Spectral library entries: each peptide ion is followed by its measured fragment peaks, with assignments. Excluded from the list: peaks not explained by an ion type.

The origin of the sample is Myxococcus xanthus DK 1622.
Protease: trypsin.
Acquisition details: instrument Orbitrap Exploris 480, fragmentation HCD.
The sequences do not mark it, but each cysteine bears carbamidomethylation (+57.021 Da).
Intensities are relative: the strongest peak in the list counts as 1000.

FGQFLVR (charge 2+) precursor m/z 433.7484
<peaks>
274.19: 196 y(2);
305.16: 46 a(3);
333.15: 138 b(3);
387.27: 242 y(3);
534.34: 683 y(4);
645.37: 121 y(5)-NH3;
662.40: 365 y(5);
719.42: 1000 y(6)
</peaks>
Probability: 99%

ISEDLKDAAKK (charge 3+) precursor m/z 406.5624
<peaks>
275.21: 29 y(2);
332.11: 112 internal-SED;
387.25: 106 y(7) 2+;
417.28: 52 y(4);
444.76: 86 y(8) 2+;
445.19: 34 b(4);
500.28: 69 y(9)-H2O 2+;
509.28: 100 y(9) 2+;
514.30: 42 y(5)-H2O;
532.31: 103 y(5);
543.80: 98 y(10)-H2O 2+;
552.80: 1000 y(10) 2+;
660.41: 86 y(6);
773.49: 43 y(7);
888.51: 90 y(8)
</peaks>
Probability: 99%